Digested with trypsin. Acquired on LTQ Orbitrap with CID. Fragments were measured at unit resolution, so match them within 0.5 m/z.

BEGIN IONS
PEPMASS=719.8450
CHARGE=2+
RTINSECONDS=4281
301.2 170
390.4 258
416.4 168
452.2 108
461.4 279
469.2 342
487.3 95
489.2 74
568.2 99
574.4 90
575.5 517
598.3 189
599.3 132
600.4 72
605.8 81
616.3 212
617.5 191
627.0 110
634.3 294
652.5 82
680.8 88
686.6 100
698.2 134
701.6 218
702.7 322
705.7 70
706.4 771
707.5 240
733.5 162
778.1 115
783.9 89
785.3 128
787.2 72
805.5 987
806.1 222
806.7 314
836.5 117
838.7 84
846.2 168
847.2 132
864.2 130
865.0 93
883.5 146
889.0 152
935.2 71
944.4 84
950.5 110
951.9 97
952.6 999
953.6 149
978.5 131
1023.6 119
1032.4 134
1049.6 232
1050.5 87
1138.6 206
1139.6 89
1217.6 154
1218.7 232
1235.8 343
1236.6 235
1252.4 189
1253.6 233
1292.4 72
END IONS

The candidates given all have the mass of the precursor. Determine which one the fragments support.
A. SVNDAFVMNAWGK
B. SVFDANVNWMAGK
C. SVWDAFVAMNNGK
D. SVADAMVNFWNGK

Answer: A
b and y ions that find a matching peak: 20 for A, 9 for B, 9 for C and 7 for D.

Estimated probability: 99%
Ion assignments: 301.2: b3 | 390.4: y3 | 416.4: b4 | 461.4: y4 | 469.2: b5-18 | 487.3: b5 | 575.5: y5 | 616.3: b6-18 | 627.0: y11^2+ | 634.3: b6 | 706.4: y6 | 707.5: y6 M+1 | 733.5: b7 | 805.5: y7 | 952.6: y8 | 953.6: y8 M+1 | 978.5: b9 | 1023.6: y9 | 1049.6: b10 | 1050.5: b10 M+1 | 1138.6: y10 | 1139.6: y10 M+1 | 1217.6: b11-18 | 1218.7: b11-17 | 1235.8: b11 | 1236.6: b11 M+1 | 1292.4: b12